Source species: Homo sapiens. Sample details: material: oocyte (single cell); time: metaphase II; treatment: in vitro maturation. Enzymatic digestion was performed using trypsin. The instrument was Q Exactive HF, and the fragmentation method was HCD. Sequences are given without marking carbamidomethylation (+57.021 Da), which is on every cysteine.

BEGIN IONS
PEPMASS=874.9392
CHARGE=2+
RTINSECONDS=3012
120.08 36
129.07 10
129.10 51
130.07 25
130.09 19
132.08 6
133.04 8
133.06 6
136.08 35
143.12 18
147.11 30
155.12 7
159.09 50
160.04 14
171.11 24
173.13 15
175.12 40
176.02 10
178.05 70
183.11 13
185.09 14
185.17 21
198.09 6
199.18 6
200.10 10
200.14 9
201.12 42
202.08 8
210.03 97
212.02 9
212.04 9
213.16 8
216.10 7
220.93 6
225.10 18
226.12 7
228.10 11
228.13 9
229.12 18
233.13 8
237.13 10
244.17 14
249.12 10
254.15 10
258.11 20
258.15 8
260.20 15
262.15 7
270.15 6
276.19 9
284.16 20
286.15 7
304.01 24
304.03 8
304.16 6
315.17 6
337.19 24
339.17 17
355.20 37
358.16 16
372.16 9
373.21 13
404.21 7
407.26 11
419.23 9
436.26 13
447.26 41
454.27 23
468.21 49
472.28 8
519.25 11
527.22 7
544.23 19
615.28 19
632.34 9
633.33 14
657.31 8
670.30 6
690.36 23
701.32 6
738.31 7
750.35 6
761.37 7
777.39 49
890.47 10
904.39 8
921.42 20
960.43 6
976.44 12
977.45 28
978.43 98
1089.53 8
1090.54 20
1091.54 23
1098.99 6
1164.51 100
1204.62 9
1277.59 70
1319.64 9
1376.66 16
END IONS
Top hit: AVTTVLWGCELSQER [very high]
Modified residues: only the fixed ones
Calculated mass: 1747.8563 Da
Precursor error: +4.3 ppm
Intensity explained: 30%
Species: Homo sapiens
Neutral mass: 1747.864 Da
Explained peaks: immonium C(cam) at 133.04 | a2 at 143.12 | immonium W at 159.09 | b2 at 171.11 | y1 at 175.12 | a3 at 244.17 | b3-H2O at 254.15 | y2-H2O at 286.15 | y2 at 304.16 | b4-H2O at 355.20 | b4 at 373.21 | b5-H2O at 454.27 | b5 at 472.28 | y4 at 519.25 | y5 at 632.34 | y6 at 761.37 | y8-H2O at 960.43 | y8 at 978.43 | y9 at 1164.51 | y10 at 1277.59 | y11 at 1376.66